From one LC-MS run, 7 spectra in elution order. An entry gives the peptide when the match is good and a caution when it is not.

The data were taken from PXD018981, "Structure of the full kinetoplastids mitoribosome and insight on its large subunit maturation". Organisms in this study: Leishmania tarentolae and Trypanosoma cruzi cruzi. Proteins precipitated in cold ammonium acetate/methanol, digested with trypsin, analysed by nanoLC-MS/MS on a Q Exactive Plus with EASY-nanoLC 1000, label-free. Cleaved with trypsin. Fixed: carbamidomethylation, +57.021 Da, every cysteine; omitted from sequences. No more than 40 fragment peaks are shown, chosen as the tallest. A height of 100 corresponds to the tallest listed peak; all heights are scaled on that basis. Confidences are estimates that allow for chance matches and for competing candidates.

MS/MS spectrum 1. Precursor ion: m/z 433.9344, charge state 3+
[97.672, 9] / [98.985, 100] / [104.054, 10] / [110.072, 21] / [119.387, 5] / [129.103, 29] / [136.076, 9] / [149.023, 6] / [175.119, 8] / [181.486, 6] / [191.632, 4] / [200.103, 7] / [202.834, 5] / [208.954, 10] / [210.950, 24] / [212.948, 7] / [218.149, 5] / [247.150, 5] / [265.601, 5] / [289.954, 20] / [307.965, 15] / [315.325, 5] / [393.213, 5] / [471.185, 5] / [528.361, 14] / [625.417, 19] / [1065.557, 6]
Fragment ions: no ion series assigned
Ranked matches: unidentified
Neutral mass: 1298.781 Da

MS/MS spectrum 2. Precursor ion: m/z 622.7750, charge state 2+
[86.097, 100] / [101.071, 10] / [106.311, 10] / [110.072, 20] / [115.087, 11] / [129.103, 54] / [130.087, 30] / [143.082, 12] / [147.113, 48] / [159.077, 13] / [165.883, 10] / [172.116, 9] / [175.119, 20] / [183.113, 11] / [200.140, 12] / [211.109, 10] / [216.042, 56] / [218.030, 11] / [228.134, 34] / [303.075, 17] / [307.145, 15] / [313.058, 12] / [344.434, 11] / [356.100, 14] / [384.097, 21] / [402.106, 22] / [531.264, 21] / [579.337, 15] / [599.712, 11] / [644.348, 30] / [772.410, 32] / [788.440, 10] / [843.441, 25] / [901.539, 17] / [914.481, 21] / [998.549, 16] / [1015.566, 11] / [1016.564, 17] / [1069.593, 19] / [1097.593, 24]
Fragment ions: no ion series assigned
Ranked matches: no reliable match
Neutral mass: 1243.535 Da

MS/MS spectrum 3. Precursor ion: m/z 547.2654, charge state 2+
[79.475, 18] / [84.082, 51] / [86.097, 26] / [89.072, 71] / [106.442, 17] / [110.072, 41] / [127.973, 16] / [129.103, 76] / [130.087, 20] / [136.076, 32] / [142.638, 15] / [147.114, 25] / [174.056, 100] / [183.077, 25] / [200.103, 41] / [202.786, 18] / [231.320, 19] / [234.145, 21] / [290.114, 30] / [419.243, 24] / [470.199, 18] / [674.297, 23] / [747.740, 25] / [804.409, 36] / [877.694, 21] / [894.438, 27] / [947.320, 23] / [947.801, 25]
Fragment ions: no ion series assigned
Ranked matches: unassigned
Neutral mass: 1092.516 Da

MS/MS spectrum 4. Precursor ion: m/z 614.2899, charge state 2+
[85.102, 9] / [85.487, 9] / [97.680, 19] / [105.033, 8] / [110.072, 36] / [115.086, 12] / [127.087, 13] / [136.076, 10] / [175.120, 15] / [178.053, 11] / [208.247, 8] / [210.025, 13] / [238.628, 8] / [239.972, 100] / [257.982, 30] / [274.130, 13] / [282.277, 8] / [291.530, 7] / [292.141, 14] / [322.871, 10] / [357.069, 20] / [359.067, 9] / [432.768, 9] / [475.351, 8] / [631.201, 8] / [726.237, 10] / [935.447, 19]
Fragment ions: no ion series assigned
Ranked matches: no peptide assigned
Neutral mass: 1226.565 Da

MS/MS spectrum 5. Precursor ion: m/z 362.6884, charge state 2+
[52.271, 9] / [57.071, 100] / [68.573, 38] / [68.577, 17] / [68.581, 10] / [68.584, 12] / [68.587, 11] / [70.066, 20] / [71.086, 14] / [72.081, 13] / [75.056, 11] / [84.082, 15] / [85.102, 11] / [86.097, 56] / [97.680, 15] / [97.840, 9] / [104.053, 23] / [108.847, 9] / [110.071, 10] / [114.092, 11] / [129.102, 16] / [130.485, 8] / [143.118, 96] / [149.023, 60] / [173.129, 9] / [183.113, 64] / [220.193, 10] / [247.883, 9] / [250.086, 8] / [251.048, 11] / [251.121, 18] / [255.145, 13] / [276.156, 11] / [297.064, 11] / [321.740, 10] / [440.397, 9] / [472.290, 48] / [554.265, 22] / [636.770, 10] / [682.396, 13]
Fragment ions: no ion series assigned
Ranked matches: unassigned
Neutral mass: 723.362 Da

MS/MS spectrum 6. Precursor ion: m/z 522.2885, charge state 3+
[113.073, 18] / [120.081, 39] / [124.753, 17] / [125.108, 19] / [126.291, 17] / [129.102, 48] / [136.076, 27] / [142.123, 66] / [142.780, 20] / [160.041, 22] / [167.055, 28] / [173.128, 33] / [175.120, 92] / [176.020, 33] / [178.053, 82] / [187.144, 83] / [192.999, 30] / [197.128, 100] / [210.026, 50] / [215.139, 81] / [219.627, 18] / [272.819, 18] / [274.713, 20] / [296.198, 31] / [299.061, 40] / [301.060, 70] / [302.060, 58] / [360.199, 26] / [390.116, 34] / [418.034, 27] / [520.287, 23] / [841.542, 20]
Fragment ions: no ion series assigned
Ranked matches: unknown
Neutral mass: 1563.844 Da

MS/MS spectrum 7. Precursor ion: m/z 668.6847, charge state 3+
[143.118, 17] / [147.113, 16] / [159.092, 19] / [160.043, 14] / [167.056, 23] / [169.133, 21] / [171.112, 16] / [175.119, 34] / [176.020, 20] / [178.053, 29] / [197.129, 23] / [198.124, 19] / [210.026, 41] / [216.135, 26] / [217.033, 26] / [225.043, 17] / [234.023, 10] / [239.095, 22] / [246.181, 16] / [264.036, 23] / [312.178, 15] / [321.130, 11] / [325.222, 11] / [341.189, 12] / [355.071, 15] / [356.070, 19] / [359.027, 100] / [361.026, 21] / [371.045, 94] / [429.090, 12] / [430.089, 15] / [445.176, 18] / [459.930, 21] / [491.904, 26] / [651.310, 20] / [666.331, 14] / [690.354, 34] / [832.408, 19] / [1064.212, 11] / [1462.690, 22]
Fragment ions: no ion series assigned
Ranked matches: unidentified
Neutral mass: 2003.032 Da